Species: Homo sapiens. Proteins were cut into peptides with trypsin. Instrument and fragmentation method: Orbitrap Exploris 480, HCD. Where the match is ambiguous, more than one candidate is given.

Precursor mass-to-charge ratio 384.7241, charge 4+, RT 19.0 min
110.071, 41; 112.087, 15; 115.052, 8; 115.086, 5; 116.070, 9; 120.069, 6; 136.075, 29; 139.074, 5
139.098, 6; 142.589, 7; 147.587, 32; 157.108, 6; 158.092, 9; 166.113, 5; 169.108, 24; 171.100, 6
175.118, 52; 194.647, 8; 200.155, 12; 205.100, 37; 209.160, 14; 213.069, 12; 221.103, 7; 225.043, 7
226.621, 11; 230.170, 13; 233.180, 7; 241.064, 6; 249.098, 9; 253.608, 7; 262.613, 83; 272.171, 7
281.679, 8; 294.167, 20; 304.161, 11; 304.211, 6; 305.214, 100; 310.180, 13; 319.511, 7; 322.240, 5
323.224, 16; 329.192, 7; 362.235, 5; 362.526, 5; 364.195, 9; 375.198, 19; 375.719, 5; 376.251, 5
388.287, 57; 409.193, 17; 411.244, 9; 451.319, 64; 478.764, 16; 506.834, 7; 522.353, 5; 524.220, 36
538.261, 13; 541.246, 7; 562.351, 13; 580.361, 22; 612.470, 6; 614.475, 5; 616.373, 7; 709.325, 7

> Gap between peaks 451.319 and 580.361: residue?
Here the gap is 129.042, a match for glutamate (E) with its residue mass of 129.043.

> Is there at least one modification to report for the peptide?
Yes. Mods: a TMTpro tag on K5 and a TMTpro tag on K7.

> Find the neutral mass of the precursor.
1534.867 Da; that is (m/z − 1.00728) times 4.

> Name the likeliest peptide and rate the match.
1. RHDDK(+304.21)EK(+304.21) 0.95

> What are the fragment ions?
| m/z | ion |
|---|---|
| 110.071 | immonium H |
| 112.087 | immonium R-NH3 |
| 139.074 | b2-NH3++ |
| 147.587 | b2++ |
| 205.100 | b3++ |
| 253.608 | b4-H2O++ |
| 262.613 | b4++ |
| 281.679 | y2-H2O++ |
| 294.167 | b2 |
| 305.214 | tag ion |
| 319.511 | b5+++ |
| 362.526 | b6+++ |
| 409.193 | b3 |
| 451.319 | y1 |
| 478.764 | b5++ |
| 506.834 | y3++ |
| 524.220 | b4 |
| 562.351 | y2-H2O |
| 580.361 | y2 |

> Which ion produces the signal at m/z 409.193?
m/z 409.193 is due to b3, that is, the first 3 residues (RHD), charge 1+.

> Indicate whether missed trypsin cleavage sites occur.
Yes, 2; the enzyme did not cut after R1 and K5.

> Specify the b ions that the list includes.
b2, b3, b4, b5 and b6.

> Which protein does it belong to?
Sorbin and SH3 domain-containing protein 1 (SORBS1, Q9BX66), residues 733 to 739.